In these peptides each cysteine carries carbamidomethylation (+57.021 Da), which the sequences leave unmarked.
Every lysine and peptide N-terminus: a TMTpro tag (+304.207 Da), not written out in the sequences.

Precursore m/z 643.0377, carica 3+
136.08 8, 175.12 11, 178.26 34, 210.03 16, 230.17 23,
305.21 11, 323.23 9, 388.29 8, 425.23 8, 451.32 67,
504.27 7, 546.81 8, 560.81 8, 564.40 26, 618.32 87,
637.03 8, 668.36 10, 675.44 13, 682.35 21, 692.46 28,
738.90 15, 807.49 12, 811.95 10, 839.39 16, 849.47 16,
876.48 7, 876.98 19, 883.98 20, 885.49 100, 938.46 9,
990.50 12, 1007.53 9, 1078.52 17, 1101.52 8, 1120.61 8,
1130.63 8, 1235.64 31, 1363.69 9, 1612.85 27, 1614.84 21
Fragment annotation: whole tag (305.21) | b4^2 (425.23) | y1 (451.32) | b6^2 (504.27) | b7^2 (560.81) | y2 (564.40) | b8^2 (618.32) | p-H2O^3 (637.03) | y3-NH3 (675.44) | b9^2 (682.35) | y3 (692.46) | b10^2 (738.90) | y4 (807.49) | b6-NH3 (990.50) | b6 (1007.53) | b7 (1120.61) | b8 (1235.64) | b9 (1363.69)
Interpretation: QRMESALDQLK (almost certain)
Formula: C70[13C]14H145N19[15N]4O25S
Theoretical neutral mass: 1926.0854 Da
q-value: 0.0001
Protein: Transaldolase (Taldo1, Q93092)
Residues: 9-19
Residues whose order the peaks leave open: Q1-E4, S5-A6

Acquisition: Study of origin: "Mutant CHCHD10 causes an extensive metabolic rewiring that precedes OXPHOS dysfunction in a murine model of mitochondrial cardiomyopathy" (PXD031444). Sample origin: Mus musculus. Experimental condition: material: heart. Digestion protease: trypsin. MS/MS on Orbitrap Fusion Lumos, fragmentation by HCD.